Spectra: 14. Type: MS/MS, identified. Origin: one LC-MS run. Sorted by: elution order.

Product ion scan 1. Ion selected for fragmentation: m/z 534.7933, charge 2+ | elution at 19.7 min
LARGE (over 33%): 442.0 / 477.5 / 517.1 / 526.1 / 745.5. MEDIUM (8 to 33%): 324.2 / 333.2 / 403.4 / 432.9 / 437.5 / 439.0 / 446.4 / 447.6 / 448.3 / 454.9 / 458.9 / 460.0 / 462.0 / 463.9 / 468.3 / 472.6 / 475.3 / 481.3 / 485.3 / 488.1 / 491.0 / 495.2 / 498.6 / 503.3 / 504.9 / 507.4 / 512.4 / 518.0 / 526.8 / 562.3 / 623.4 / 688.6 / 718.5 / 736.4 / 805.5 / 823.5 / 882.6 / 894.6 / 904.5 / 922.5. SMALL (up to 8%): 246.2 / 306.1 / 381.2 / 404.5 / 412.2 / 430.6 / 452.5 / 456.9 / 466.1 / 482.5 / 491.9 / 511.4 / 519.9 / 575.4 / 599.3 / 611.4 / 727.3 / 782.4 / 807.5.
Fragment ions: y(8)^2 at 442.0, parent-H2O^2 at 526.1, y(7) at 745.5, y(9)^2 at 477.5, b(9) at 922.5, b(3) at 324.2, y(4) at 446.4, b(5) at 495.2, b(9)-H2O at 904.5, b(7) at 736.4, b(8) at 823.5, y(8) at 882.6, y(6) at 688.6, b(8)-H2O at 805.5, b(6) at 623.4, y(3) at 333.2, y(2) at 246.2, b(3)-H2O at 306.1, b(4) at 381.2
Likeliest peptide: DAHGNKLSVK
Est. probability: 0.99
Precursor error: -0.3 ppm; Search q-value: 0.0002

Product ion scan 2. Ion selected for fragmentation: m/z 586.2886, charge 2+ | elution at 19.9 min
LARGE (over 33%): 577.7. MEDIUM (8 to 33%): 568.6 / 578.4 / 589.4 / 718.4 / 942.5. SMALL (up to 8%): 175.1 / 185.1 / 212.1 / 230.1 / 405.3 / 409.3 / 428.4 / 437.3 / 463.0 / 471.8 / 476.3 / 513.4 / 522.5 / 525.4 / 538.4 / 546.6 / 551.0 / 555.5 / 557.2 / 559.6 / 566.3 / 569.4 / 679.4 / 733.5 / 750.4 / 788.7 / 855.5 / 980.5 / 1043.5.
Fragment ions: parent-H2O^2 at 577.7, y(8) at 942.5, y(6) at 718.4, y(5) at 589.4, y(7) at 855.5, y(4) at 476.3, y(7)^2 at 428.4, y(8)^2 at 471.8, b(5)-NH3 at 566.3, y(9)^2 at 522.5, b(4)-NH3 at 437.3, b(6)-NH3 at 679.4, b(7)-NH3 at 750.4, y(3) at 405.3, y(1) at 175.1, b(2)-H2O at 212.1, b(9)-NH3 at 980.5, b(2) at 230.1
Likeliest peptide: QTSHELATER
Est. probability: 0.99
Precursor error: -0.2 ppm; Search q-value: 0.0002

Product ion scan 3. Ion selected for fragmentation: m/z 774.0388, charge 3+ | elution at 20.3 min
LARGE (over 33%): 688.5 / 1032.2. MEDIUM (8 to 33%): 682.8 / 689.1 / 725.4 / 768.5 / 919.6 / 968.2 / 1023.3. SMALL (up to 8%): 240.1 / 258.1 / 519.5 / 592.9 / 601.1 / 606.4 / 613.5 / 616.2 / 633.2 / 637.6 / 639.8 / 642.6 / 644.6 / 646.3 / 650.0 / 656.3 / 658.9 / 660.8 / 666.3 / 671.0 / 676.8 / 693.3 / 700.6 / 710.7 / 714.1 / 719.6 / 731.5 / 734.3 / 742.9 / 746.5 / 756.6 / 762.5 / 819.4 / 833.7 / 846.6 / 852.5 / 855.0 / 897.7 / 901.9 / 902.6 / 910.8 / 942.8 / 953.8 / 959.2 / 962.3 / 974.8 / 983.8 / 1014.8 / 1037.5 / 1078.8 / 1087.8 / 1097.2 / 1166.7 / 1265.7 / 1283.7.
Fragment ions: y(18)^2 at 1032.2, y(18)^3 at 688.5, parent-H2O^3 at 768.5, y(12)-H2O^2 or y(12)-NH3^2 at 689.1, y(18)-H2O^2 at 1023.3, y(16)^2 at 919.6, y(17)^2 at 983.8, y(15)^2 at 855.0, b(2)-H2O at 240.1, y(7) at 852.5, b(2) at 258.1, b(6)-NH3 at 666.3, b(12)^2 at 671.0, y(11) at 1265.7
Likeliest peptide: EQPQEASREVEGQSPNRHNK
Est. probability: 0.99
Precursor error: -0.3 ppm; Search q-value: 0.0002

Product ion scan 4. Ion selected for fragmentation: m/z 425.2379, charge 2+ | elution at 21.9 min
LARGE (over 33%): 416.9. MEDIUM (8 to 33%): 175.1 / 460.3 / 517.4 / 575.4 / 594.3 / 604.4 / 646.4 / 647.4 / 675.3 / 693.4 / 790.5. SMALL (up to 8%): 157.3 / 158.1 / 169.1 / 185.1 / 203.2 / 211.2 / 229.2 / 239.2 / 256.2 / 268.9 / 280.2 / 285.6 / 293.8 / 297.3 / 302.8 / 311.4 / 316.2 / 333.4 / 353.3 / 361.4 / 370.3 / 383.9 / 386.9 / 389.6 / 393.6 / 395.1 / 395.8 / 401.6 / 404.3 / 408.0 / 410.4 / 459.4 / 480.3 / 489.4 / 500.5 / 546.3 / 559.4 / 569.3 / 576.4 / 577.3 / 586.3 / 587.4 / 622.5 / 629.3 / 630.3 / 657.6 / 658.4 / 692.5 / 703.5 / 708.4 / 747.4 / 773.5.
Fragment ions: y(6) at 693.4, a(6) at 647.4, b(6) at 675.3, y(1) at 175.1, y(5) at 594.3, b(5) at 604.4, b(4) at 517.4, b(6)-NH3 at 658.4, b(5)-H2O at 586.3, b(3) at 370.3, y(1)-NH3 at 158.1, y(5)-NH3 at 577.3, y(2)-NH3 at 229.2, y(4) at 480.3, y(3)-NH3 at 316.2, b(3)-NH3 at 353.3
Likeliest peptide: RVNFSAR
Est. probability: 0.99
Precursor error: -0.5 ppm; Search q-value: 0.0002

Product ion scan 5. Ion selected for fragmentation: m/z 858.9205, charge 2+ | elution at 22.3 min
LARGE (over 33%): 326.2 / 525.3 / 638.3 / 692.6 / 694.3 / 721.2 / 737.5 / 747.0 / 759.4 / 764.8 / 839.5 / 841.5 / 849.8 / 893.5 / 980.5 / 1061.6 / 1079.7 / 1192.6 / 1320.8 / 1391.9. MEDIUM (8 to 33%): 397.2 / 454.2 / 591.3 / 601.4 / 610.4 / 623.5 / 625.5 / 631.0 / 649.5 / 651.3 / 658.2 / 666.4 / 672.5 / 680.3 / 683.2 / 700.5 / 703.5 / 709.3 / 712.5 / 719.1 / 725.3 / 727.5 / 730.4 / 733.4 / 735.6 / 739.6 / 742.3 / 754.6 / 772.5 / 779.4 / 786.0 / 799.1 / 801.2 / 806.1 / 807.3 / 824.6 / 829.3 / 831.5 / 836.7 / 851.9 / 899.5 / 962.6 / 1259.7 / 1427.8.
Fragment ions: y(11) at 980.5, y(12) at 1079.7, y(15) at 1320.8, b(7) at 638.3, y(16) at 1391.9, y(13) at 1192.6, b(8) at 737.5, b(6) at 525.3, b(3) at 326.2, parent-H2O^2 at 849.8, y(10) at 893.5, y(7) at 692.6, y(9) at 836.7, b(18)^2 at 786.0, b(4) at 397.2, y(6) at 591.3, a(7) at 610.4, y(11)-H2O at 962.6, b(9) at 824.6, a(8) at 709.3, b(5) at 454.2
Likeliest peptide: MGHAGAIVSGSGTGTAQSK
Est. probability: 0.99
Precursor error: +0.2 ppm; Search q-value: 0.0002

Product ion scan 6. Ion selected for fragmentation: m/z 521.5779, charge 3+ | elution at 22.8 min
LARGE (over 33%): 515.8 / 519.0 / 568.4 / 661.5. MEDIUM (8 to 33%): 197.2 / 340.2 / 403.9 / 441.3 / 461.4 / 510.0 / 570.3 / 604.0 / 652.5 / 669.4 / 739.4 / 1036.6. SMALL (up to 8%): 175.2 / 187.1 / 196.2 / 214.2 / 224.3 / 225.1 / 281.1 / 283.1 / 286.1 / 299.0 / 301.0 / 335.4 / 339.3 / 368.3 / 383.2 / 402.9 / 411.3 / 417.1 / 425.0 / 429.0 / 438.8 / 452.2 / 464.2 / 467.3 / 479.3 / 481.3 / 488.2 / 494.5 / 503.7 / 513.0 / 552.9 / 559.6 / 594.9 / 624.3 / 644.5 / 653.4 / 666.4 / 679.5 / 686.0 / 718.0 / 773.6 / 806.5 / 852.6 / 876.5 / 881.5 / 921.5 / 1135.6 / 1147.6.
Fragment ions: parent-H2O^3 at 515.8, y(11)^2 at 661.5, y(9)^2 at 568.4, y(8)^2 at 519.0, y(10)^2 at 604.0, y(7)^2 at 461.4, y(8)-H2O^2 at 510.0, y(5) at 669.4, y(4) at 570.3, y(6)^2 at 403.9, y(11)-H2O^2 at 652.5, y(8) at 1036.6, b(7)-H2O at 739.4, b(3)-NH3 at 340.2, y(3) at 441.3, y(12)^2 at 718.0, b(8)-H2O^2 at 438.8, b(4)-NH3 at 411.3, b(6)-H2O at 624.3, b(2)-NH3 at 225.1, y(6) at 806.5, a(2) at 214.2, y(10)-H2O^2 at 594.9, y(7) at 921.5, b(8)-H2O at 876.5, y(1) at 175.2, b(10)-H2O^2 at 552.9
Likeliest peptide: QLDAVDDHVEHER
Est. probability: 0.99
Precursor error: -0.1 ppm; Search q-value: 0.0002

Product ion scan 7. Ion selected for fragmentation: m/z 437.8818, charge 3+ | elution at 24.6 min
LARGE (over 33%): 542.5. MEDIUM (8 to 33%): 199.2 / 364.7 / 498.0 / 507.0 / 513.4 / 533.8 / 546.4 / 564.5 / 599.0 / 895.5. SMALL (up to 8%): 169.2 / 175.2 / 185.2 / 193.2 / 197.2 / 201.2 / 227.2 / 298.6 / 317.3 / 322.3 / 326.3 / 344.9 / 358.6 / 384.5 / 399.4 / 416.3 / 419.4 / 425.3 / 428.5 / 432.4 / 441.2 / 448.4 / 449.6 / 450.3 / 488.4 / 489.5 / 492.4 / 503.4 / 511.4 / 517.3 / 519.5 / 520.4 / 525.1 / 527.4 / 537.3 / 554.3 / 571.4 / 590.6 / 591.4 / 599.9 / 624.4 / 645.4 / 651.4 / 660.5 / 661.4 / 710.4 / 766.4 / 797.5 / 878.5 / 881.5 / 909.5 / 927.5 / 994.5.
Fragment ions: y(7) at 895.5, y(9)^3 at 364.7, y(8)^2 at 498.0, y(9)^2 at 546.4, y(7)^2 at 448.4, y(8) at 994.5, a(2) at 193.2, y(6) at 766.4, y(4) at 537.3, y(1) at 175.2, y(7)-NH3 at 878.5, y(3) at 450.3, y(5) at 651.4, b(6) at 661.4, y(5)-H2O^2 at 317.3, y(5)^2 at 326.3, y(2) at 322.3
Likeliest peptide: GYPVEDNSKFR
Est. probability: 0.99
Precursor error: -1.5 ppm; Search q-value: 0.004

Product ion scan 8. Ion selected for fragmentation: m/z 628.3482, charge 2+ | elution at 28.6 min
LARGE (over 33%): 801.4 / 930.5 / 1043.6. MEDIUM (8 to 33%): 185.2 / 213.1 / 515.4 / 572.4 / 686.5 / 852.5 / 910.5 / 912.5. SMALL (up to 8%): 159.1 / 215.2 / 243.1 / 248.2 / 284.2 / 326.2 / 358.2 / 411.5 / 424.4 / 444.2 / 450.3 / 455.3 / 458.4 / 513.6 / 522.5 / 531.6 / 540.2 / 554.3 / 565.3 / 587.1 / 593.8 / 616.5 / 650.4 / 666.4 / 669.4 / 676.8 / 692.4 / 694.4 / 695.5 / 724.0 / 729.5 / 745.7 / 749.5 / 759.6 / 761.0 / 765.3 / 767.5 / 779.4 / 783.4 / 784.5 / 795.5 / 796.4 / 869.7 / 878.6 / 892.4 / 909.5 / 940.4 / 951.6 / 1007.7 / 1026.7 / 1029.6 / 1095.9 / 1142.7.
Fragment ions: y(10) at 1043.6, y(9) at 930.5, y(8) at 801.4, a(2) at 185.2, b(2) at 213.1, y(7) at 686.5, y(9)-H2O at 912.5, y(6) at 572.4, y(5) at 515.4, y(11) at 1142.7, y(2) at 248.2, y(8)-NH3 at 784.5, b(3) at 326.2, b(6)-H2O at 666.4, b(4) at 455.3, y(8)-H2O at 783.4
Likeliest peptide: LVIEDNGPGITK
Est. probability: 0.99
Precursor error: -0.1 ppm; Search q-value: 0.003

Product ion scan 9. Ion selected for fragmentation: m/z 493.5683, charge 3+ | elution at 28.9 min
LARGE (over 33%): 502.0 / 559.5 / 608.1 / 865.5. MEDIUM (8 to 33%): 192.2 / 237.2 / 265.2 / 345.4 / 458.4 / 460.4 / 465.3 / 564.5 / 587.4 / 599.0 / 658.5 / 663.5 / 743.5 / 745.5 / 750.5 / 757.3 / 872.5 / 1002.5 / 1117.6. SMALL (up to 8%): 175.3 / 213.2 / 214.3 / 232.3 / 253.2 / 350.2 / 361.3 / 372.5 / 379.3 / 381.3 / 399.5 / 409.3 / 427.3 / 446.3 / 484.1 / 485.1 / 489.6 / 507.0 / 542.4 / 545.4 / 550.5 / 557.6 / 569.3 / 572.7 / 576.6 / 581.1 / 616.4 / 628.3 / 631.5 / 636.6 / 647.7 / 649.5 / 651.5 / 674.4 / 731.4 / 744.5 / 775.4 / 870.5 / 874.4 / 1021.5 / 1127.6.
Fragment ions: y(10)^2 at 608.1, y(8)^2 at 502.0, y(7) at 865.5, y(9)^2 at 559.5, y(10)-H2O^2 at 599.0, y(6) at 750.5, a(2) at 237.2, y(11)^2 at 658.5, y(8) at 1002.5, y(4) at 458.4, y(5) at 587.4, y(9) at 1117.6, b(2) at 265.2, y(3) at 345.4, y(2) at 232.3, y(1) at 175.3, b(8) at 1021.5, b(7)-H2O at 874.4
Likeliest peptide: YTPDHDYELLGR
Est. probability: 0.99
Precursor error: -0.5 ppm; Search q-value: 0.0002

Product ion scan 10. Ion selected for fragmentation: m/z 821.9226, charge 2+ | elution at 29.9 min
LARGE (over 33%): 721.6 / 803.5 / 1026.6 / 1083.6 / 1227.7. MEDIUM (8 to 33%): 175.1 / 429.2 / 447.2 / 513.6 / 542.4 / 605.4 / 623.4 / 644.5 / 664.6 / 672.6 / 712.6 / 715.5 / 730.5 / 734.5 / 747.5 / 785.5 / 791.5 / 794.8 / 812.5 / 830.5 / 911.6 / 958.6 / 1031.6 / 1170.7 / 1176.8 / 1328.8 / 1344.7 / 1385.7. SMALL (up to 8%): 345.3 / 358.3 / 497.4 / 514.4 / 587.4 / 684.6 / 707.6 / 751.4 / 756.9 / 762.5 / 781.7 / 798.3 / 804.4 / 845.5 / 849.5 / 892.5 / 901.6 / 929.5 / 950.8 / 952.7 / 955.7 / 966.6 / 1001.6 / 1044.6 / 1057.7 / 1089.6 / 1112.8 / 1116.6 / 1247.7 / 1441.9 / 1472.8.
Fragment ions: y(11) at 1083.6, y(10) at 1026.6, y(13) at 1227.7, y(8) at 830.5, y(12) at 1170.7, y(7) at 715.5, y(14) at 1328.8, y(6) at 644.5, y(9)-H2O at 911.6, y(13)-H2O^2 at 605.4, y(15) at 1385.7, a(10) at 785.5, b(7)-H2O or y(11)^2 at 542.4, y(1) at 175.1, y(16) at 1472.8, y(9) at 929.5, y(5) at 587.4, y(3) at 345.3
Likeliest peptide: VASGTGSGPVDAGLEAVR
Est. probability: 0.99
Precursor error: -1.0 ppm; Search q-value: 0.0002

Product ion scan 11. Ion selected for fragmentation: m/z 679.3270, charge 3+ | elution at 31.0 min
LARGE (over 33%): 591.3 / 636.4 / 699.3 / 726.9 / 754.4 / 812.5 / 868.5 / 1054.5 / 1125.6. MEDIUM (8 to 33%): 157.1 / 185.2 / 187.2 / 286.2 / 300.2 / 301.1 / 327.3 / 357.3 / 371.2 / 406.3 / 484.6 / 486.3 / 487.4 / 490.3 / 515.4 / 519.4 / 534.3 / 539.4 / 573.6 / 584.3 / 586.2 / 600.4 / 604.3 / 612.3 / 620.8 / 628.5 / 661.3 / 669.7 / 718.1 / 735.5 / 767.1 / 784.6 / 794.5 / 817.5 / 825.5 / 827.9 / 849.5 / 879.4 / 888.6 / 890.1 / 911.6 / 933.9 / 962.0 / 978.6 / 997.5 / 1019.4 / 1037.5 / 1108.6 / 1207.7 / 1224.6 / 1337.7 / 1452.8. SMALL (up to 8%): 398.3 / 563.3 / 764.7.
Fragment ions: y(11) at 1125.6, y(10) at 1054.5, y(6) at 591.3, y(8) at 868.5, b(9) at 812.5, b(8) at 699.3, y(7) at 754.4, y(11)-NH3 at 1108.6, y(4) at 406.3, y(12) at 1224.6, y(10)-NH3 at 1037.5, b(10) at 911.6, y(9) at 997.5, y(13) at 1337.7, b(2) at 185.2, y(5) at 534.3, b(9)-H2O at 794.5, b(3) at 300.2, b(5) at 486.3, y(1)-H2O or a(2) at 157.1, y(13)^2 at 669.7, y(16)-H2O^2 at 767.1, b(4) at 371.2, b(7) at 600.4, y(11)^2 at 563.3
Likeliest peptide: ALDADGGVLVAGENYGQGSSR
Est. probability: 0.99
Precursor error: -0.7 ppm; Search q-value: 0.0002

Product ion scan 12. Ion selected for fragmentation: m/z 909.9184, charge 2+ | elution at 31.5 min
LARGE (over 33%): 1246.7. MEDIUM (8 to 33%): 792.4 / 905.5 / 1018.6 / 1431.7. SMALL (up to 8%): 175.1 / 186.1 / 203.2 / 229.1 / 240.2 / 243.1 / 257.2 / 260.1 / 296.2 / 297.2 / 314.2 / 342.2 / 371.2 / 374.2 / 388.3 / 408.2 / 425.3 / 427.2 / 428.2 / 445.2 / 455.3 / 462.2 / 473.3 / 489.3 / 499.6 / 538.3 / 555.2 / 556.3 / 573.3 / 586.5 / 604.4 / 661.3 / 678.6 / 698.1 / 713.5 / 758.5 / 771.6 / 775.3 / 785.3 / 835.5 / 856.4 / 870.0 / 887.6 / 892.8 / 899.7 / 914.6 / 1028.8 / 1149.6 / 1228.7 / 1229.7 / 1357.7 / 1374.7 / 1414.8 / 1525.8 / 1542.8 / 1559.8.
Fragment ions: y(11) at 1246.7, y(8) at 905.5, y(13) at 1431.7, y(7) at 792.4, y(9) at 1018.6, y(6) at 661.3, y(14) at 1559.8, y(4) at 489.3, y(10) at 1149.6, b(2) at 260.1, y(3) at 374.2, y(14)-NH3 at 1542.8, b(4) at 445.2, b(3) at 388.3, y(12) at 1374.7, y(11)-NH3 at 1229.7, y(12)-NH3 at 1357.7, b(5) at 573.3, y(13)-NH3 at 1414.8, y(14)-H2O^2 at 771.6, b(5)-H2O at 555.2, b(4)-H2O at 427.2, y(1) at 175.1, b(3)-NH3 at 371.2
Likeliest peptide: MQQGQPMIIMGDDAQR
Est. probability: 0.99
Precursor error: -0.0 ppm; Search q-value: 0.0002

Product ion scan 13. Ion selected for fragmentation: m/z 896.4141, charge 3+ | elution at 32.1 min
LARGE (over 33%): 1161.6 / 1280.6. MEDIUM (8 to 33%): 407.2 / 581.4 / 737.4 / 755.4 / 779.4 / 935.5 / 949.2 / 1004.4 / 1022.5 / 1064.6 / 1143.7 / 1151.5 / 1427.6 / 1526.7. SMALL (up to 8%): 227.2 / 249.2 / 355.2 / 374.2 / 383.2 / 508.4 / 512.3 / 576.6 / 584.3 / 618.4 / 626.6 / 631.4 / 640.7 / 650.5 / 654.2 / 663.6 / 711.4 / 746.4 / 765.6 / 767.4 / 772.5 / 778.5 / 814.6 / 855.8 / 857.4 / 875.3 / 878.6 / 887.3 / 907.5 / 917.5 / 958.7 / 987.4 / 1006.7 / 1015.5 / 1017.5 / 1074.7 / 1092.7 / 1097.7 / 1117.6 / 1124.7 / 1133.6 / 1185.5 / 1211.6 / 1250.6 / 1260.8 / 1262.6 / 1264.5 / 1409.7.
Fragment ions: y(11) at 1161.6, b(10) at 1280.6, y(11)^2 at 581.4, b(11) at 1427.6, y(9) at 935.5, b(9) at 1151.5, y(7) at 779.4, y(10) at 1064.6, y(3) at 407.2, b(8) at 1022.5, b(12) at 1526.7, y(11)-H2O at 1143.7, y(6) at 650.5, b(7) at 907.5, y(8) at 878.6, y(4) at 508.4, y(12) at 1260.8, b(11)-H2O at 1409.7, b(6) at 778.5, a(2) at 249.2, y(9)-H2O at 917.5
Likeliest peptide: YLKEEDEDEEFVPEGVEAATPYK
Est. probability: 0.99
Precursor error: +1.1 ppm; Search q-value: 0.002

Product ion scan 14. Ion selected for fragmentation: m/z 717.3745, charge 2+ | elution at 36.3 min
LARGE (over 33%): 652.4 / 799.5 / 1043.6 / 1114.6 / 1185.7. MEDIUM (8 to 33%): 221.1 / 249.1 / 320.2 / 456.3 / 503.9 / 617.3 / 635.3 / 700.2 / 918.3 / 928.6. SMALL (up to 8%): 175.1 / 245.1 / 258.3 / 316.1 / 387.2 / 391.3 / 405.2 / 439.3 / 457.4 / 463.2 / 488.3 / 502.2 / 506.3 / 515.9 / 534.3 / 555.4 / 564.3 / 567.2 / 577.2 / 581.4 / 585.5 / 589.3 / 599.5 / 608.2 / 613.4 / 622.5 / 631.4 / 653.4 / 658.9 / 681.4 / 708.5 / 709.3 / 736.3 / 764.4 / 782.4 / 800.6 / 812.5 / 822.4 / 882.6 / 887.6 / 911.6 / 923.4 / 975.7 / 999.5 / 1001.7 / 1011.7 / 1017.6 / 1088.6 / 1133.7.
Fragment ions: y(6) at 652.4, y(11) at 1185.7, y(7) at 799.5, y(9) at 1043.6, y(10) at 1114.6, y(8) at 928.6, y(4) at 456.3, b(2) at 249.1, a(2) at 221.1, b(3) at 320.2, b(6) at 635.3, b(6)-H2O at 617.3, b(5) at 506.3, y(6) isotope at 653.4, b(4) at 391.3, b(5)-H2O at 488.3, b(7) at 782.4, y(7) isotope at 800.6, b(7)-H2O at 764.4, y(4)-NH3 at 439.3, y(5) at 555.4, y(1) at 175.1, y(8)-NH3 at 911.6, parent-H2O^2 at 708.5, y(4) isotope at 457.4
Likeliest peptide: TFAADEFPVPAIR
Est. probability: 0.99
Precursor error: -0.4 ppm; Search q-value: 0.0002

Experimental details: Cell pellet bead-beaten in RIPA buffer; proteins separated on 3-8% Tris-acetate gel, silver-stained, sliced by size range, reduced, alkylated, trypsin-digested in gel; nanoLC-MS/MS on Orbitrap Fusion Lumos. Experimental condition: run type: fraction series; organism: Candidatus Nanohaloarchaeum antarcticus with Halorubrum lacusprofundi (enrichment co-culture); material: cells (whole cell protein extract); extract: SDS-PAGE gel slice, in-gel trypsin digest; fraction: gel slice 95-175 kDa. Enzyme used for proteolysis: trypsin. The measurements were made on Orbitrap Fusion Lumos. Expect fragment mass errors of up to 0.5 m/z.